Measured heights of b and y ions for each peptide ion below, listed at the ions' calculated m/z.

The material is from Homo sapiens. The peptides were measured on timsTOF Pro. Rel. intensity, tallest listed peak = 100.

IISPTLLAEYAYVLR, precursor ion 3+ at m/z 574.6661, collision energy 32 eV
227.1754|15% (b2)
288.2030|17% (y2)
314.2074|18% (b3)
387.2714|54% (y3)
411.2602|30% (b4)
457.2425|26% (y7++)
512.3079|70% (b5)
550.3348|84% (y4)
621.3719|100% (y5)
625.3920|52% (b6)
738.4760|40% (b7)
748.4114|30% (y13++)
784.4352|52% (y6)
809.5131|22% (b8)
913.4778|23% (y7)
938.5557|12% (b9)
984.5149|23% (y8)
1097.5990|12% (y9)
1172.6561|6% (b11)

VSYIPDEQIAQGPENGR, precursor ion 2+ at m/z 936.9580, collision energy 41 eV
232.1404|28% (y2)
346.1833|48% (y3)
350.1711|71% (b3)
463.2551|100% (b4)
475.2259|36% (y4)
560.3079|25% (b5)
572.2787|26% (y5)
629.3002|97% (y6)
675.3348|23% (b6)
757.3588|48% (y7)
804.3774|10% (b7)
828.3959|62% (y8)
932.4360|4% (b8)
941.4799|21% (y9)
1045.5200|21% (b9)
1069.5385|5% (y10)
1116.5571|10% (b10)
1198.5811|12% (y11)
1244.6157|25% (b11)
1301.6372|11% (b12)
1313.6080|23% (y12)
1410.6608|57% (y13)
1523.7449|12% (y14)
1686.8082|27% (y15)
1698.7970|4% (b16)

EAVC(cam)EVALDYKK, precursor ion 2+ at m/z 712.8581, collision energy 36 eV
275.2078|41% (y2)
300.1554|54% (b3)
438.2711|61% (y3)
460.1860|19% (b4)
553.2980|100% (y4)
589.2286|36% (b5)
666.3821|66% (y5)
688.2971|39% (b6)
737.4192|76% (y6)
759.3342|23% (b7)
836.4876|73% (y7)
872.4182|49% (b8)
965.5302|21% (y8)
1125.5609|65% (y9)
1224.6293|10% (y10)

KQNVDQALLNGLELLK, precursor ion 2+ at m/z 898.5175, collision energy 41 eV
371.2037|70% (b3)
470.2722|100% (b4)
502.3235|13% (y4)
585.2991|83% (b5)
897.4789|83% (b8)
899.5560|75% (y8)
1012.6401|32% (y9)
1083.6772|46% (y10)
1181.6273|51% (b11)

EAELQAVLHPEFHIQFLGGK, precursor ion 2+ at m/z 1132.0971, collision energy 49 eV
330.1296|99% (b3)
374.2398|56% (y4)
443.2137|100% (b4)
521.3082|95% (y5)
642.3093|35% (b6)
649.3668|65% (y6)
741.3777|15% (b7)
762.4509|56% (y7)
854.4618|38% (b8)
991.5208|30% (b9)
1046.5781|58% (y9)
1272.6736|13% (y11)
1522.8165|14% (y13)

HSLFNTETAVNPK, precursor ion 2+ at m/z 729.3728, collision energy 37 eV
225.0982|100% (b2)
244.1656|68% (y2)
338.1823|56% (b3)
358.2085|98% (y3)
485.2507|57% (b4)
599.2936|54% (b5)
629.3617|34% (y6)
700.3413|50% (b6)
758.4043|10% (y7)
829.3839|56% (b7)
859.4520|55% (y8)
930.4316|14% (b8)
1001.4687|51% (b9)
1120.5634|55% (y10)
1214.5801|39% (b11)
1233.6473|41% (y11)
1320.6794|58% (y12)

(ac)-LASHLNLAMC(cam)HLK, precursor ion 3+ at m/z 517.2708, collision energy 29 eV
226.1186|78% (b4++)
227.1390|74% (b2)
260.1969|11% (y2)
279.1469|47% (y4++)
282.6606|97% (b5++)
339.6821|67% (b6++)
344.6671|97% (y5++)
397.2558|66% (y3)
431.7427|68% (b8++)
451.2299|42% (b4)
557.2864|94% (y4)
564.3140|61% (b5)
618.8206|100% (y10++)
645.8077|38% (b11++)
678.3569|98% (b6)
688.3269|79% (y5)
697.8552|76% (y12++)
702.3497|54% (b12++)
759.3640|77% (y6)
791.4410|10% (b7)
862.4781|27% (b8)
872.4481|61% (y7)
986.4910|49% (y8)
1099.5751|39% (y9)

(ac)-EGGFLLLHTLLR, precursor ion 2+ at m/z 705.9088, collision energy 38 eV
229.0819|48% (b2)
286.1034|50% (b3)
288.2030|23% (y2)
401.2871|19% (y3)
433.1718|48% (b4)
502.3347|51% (y4)
546.2559|31% (b5)
639.3937|94% (y5)
659.3399|13% (b6)
752.4777|100% (y6)
772.4240|7% (b7)
865.5618|49% (y7)
978.6459|21% (y8)
1010.5306|11% (b9)
1123.6146|10% (b10)
1125.7142|2% (y9)
1182.7357|6% (y10)
1236.6987|6% (b11)
1239.7572|5% (y11)

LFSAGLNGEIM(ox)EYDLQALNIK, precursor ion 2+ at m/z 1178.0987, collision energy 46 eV
374.2398|79% (y3)
419.2289|26% (b4)
476.2504|44% (b5)
487.3239|29% (y4)
558.3610|63% (y5)
589.3344|100% (b6)
686.4196|52% (y6)
703.3774|43% (b7)
760.3988|21% (b8)
799.5036|47% (y7)
889.4414|26% (b9)
914.5306|57% (y8)
1002.5255|55% (b10)
1077.5939|50% (y9)
1149.5609|70% (b11)
1206.6365|79% (y10)
1278.6035|12% (b12)
1353.6719|81% (y11)
1441.6667|58% (b13)
1669.7778|60% (b15)

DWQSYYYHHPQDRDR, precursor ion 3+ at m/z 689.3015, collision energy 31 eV
302.1135|29% (b2)
393.6963|100% (y6++)
430.1721|23% (b3)
446.2470|30% (y3)
462.2257|59% (y7++)
517.2042|11% (b4)
530.7552|26% (y8++)
612.2869|20% (y9++)
640.7596|20% (b9++)
689.2860|17% (b10++)
689.3325|4% (y5)
693.8185|24% (y10++)
775.3502|26% (y11++)
786.3853|9% (y6)
818.8662|95% (y12++)
843.3308|17% (b6)
882.8955|71% (y13++)
946.3928|47% (b14++)
1006.3941|5% (b7)
1377.5647|9% (b10)